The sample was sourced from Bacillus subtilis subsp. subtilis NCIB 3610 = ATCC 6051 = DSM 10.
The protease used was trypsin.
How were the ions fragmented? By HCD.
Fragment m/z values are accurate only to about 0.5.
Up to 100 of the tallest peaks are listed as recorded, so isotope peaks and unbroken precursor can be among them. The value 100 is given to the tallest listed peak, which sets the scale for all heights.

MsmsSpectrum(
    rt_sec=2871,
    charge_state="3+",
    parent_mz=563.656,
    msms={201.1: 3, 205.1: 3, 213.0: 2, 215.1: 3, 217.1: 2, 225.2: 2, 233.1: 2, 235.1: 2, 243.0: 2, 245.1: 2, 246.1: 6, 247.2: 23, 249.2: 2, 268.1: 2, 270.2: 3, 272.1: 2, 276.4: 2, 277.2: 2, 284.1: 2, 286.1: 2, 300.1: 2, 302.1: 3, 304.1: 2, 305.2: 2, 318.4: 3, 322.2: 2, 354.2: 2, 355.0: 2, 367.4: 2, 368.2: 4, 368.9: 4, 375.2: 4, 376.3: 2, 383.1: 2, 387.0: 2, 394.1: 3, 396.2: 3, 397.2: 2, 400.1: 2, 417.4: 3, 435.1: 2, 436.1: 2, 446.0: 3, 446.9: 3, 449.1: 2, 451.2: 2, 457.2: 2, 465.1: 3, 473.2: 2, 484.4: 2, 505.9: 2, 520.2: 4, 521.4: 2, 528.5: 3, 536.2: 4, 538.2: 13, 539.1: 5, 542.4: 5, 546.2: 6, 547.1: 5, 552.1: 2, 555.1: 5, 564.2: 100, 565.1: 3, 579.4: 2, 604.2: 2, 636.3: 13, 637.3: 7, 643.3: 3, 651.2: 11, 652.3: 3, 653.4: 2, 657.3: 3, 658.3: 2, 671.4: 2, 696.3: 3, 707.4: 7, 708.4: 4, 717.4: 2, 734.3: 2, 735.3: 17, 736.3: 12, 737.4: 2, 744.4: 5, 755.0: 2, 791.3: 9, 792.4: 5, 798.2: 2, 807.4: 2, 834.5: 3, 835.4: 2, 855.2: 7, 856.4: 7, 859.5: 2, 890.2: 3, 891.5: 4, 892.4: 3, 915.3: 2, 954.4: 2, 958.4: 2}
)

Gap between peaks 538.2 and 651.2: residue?
Peak-to-peak difference 113.0; matches leucine or isoleucine (L/I), residue mass 113.1.

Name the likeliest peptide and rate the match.
IRVPLGVVGM(+15.99)IYEAR
Reliability: high, 99%

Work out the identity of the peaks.
735.3,b7
636.3,b6
538.2,y4
651.2,y5
855.2,y7
539.1,y4 isotope
368.2,b7^2+
891.5,b9
375.2,y3
652.3,y5 isotope
834.5,b8
449.1,b4-NH3
798.2,y6
954.4,y8
717.4,b7-H2O